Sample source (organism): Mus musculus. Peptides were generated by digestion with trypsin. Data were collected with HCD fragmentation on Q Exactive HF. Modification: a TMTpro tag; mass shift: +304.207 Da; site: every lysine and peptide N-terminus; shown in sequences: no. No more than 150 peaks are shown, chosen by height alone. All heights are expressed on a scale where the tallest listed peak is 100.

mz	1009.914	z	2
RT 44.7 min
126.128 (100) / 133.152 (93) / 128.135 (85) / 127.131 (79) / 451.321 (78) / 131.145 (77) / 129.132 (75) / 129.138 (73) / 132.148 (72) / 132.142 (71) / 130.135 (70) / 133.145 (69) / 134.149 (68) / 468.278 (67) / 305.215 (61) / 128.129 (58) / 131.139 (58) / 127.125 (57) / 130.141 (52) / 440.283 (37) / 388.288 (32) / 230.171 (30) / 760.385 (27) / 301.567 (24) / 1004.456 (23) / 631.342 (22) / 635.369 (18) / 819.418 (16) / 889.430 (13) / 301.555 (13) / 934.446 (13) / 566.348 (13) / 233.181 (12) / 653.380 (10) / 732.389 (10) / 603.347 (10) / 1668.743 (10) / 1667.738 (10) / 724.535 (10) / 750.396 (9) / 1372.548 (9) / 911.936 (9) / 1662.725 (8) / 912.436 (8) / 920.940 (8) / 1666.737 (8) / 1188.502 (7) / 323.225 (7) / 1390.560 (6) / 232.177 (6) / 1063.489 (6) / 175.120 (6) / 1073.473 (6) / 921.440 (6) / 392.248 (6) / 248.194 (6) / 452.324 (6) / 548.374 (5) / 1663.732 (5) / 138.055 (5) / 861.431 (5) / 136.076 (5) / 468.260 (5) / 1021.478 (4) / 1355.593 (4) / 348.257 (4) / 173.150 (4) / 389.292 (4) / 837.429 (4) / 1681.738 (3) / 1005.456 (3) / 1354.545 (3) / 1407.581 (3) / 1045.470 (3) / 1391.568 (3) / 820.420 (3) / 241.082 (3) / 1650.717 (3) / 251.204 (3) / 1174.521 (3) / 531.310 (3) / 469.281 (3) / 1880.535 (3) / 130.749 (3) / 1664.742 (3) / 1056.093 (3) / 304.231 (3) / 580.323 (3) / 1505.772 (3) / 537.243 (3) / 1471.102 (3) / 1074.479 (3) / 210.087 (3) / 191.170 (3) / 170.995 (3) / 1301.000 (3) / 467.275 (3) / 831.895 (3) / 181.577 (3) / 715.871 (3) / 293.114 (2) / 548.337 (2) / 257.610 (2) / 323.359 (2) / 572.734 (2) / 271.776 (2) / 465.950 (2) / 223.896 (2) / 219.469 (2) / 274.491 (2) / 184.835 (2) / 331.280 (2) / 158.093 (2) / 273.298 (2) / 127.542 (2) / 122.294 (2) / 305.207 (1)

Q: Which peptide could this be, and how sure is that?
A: YYEEDS[+79.9663]DS[+79.9663]DK (confident)

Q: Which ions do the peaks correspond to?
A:
* 126.128 = tag reporter
* 127.125 = tag reporter
* 127.131 = tag reporter
* 128.129 = tag reporter
* 128.135 = tag reporter
* 129.132 = tag reporter
* 129.138 = tag reporter
* 130.135 = tag reporter
* 130.141 = tag reporter
* 131.139 = tag reporter
* 131.145 = tag reporter
* 132.142 = tag reporter
* 132.148 = tag reporter
* 133.145 = tag reporter
* 133.152 = tag reporter
* 134.149 = tag reporter
* 136.076 = immonium Y
* 293.114 = internal YE
* 305.215 = whole tag
* 440.283 = a1
* 451.321 = y1
* 452.324 = y1 13C
* 468.278 = b1
* 469.281 = b1 13C
* 548.337 = y2-H2O
* 566.348 = y2
* 603.347 = a2
* 631.342 = b2
* 635.369 = y3-H3PO4
* 732.389 = a3
* 750.396 = y4-H3PO4
* 760.385 = b3
* 861.431 = a4
* 889.430 = b4
* 1004.456 = b5
* 1005.456 = b5 13C
* 1073.473 = b6-H3PO4
* 1074.479 = b6-H3PO4 13C
* 1188.502 = b7-H3PO4

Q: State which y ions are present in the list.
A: y1 and y2.

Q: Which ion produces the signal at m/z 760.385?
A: m/z 760.385 is identified as b3, representing the first 3 residues (YYE), charge 1+.